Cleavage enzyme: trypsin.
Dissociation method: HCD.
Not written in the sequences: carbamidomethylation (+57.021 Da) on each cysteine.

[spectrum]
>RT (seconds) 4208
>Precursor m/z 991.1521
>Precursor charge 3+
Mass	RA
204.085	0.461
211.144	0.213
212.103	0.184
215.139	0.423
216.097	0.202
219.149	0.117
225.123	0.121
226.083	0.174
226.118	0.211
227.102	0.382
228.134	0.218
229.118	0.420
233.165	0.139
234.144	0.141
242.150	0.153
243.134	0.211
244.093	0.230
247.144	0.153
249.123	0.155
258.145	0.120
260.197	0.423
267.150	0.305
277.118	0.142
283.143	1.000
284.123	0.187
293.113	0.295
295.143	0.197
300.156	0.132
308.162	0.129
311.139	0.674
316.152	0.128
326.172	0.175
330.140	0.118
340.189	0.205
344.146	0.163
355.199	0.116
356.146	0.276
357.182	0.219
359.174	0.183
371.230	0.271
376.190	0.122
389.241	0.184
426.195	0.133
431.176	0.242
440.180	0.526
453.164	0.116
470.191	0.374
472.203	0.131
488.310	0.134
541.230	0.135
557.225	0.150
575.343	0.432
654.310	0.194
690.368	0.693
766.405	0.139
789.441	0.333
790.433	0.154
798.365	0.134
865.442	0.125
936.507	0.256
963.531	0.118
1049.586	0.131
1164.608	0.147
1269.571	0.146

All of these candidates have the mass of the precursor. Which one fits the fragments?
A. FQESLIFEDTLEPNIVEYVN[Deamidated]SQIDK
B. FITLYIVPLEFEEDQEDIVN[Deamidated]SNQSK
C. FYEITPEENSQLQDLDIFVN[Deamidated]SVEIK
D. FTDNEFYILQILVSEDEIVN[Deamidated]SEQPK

FYEITPEENSQLQDLDIFVN[Deamidated]SVEIK, labeled C. How many b and y ions does each candidate match? 1 for A, 1 for B, 12 for C and 1 for D.

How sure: very high
Peak identities:
y_2 260.197
a_2 283.143
b_2 311.139
int SVE 316.152
int NSQ 330.140
int DLD 344.146
int PEE 356.146
y_3-H2O 371.230
int DIF 376.190
y_3 389.241
int N[Deamidated]SVE 431.176
b_3 440.180
int PEEN 470.191
int QDLD 472.203
y_4 488.310
int PEENS 557.225
y_5 575.343
b_5 654.310
y_6 690.368
y_7 789.441
y_8 936.507
y_9 1049.586
y_10 1164.608